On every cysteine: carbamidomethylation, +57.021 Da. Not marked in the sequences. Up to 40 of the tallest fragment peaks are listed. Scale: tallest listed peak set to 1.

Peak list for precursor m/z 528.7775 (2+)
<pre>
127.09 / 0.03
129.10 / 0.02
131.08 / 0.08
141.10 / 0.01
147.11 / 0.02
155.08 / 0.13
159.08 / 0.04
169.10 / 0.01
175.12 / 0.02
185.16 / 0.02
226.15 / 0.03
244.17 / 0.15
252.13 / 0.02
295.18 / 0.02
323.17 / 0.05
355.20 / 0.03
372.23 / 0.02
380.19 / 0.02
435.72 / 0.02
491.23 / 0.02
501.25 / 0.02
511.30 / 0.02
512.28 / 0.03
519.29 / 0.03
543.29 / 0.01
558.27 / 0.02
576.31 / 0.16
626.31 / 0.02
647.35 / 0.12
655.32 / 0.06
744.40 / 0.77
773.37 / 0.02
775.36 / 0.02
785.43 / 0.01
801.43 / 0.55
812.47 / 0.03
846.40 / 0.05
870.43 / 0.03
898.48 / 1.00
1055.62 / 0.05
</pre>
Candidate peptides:
1. SAPGPAGFQPK (confidence 0.99)
Formula: C48H73N13O14
Precursor mass error: +0.4 ppm
Bond coverage: 9 of 10
Taxon: Trichoplusia ni
Measured neutral mass: 1055.540 Da
Residues the ladder does not order: S1-A2
Peaks accounted for:
- internal PG-CO, 127.09
- y1-H2O, 129.10
- a2, 131.08
- internal AP-CO, 141.10
- y1, 147.11
- internal PG, 155.08
- b2, 159.08
- internal AP, 169.10
- y2-H2O, 226.15
- y2, 244.17
- internal PGP, 252.13
- internal APGP, 323.17
- y3-NH3, 355.20
- y3, 372.23
- internal PGPAG, 380.19
- internal PAGFQ, 501.25
- y4, 519.29
- y5, 576.31
- y6, 647.35
- y7, 744.40
- y8, 801.43
- y9, 898.48

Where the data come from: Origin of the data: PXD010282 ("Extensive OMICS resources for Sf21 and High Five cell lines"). Species listed for the study: Spodoptera frugiperda and Trichoplusia ni. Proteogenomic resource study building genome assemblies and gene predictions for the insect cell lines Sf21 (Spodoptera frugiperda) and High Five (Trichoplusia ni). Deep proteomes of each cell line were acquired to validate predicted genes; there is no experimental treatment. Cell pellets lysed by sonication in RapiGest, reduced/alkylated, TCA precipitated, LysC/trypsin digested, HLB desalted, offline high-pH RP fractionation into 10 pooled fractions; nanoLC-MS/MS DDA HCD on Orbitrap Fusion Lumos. Sample details: strain: High Five; material: cells; extract: tryptic peptides, high pH reversed-phase prefractionated; method: MaxQuant Andromeda peak list, HCD FTMS. Proteins were digested with trypsin. Peaks come from MaxQuant's processed lists, in which most multiply charged fragments are given as 1+.